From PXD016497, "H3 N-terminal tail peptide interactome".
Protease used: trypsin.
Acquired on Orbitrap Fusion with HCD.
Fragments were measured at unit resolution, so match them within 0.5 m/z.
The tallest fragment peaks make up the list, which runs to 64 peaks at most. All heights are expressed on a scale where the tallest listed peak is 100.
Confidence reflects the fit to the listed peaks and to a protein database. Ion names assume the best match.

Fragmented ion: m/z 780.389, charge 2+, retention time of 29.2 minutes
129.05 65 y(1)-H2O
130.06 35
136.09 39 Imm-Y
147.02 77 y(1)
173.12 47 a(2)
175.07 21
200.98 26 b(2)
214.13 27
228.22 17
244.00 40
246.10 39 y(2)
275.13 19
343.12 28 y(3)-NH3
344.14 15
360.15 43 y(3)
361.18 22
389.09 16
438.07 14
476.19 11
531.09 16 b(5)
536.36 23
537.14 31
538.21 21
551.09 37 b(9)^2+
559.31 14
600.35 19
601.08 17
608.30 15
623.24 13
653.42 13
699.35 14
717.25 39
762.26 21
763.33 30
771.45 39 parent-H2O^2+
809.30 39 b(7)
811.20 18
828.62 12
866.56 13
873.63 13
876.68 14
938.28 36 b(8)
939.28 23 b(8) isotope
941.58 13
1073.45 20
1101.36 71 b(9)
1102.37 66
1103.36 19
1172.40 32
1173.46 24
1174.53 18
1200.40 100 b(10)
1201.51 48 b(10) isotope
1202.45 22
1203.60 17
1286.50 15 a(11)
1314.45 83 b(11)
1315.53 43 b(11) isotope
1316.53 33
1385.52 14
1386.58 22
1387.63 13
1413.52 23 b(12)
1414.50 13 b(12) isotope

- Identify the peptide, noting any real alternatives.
  1. TVSSRYDEYVNVK (near certain)

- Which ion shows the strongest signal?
  m/z 1200.40 is assigned as b(10), that is, the first 10 residues (TVSSRYDEYV), charge 1+.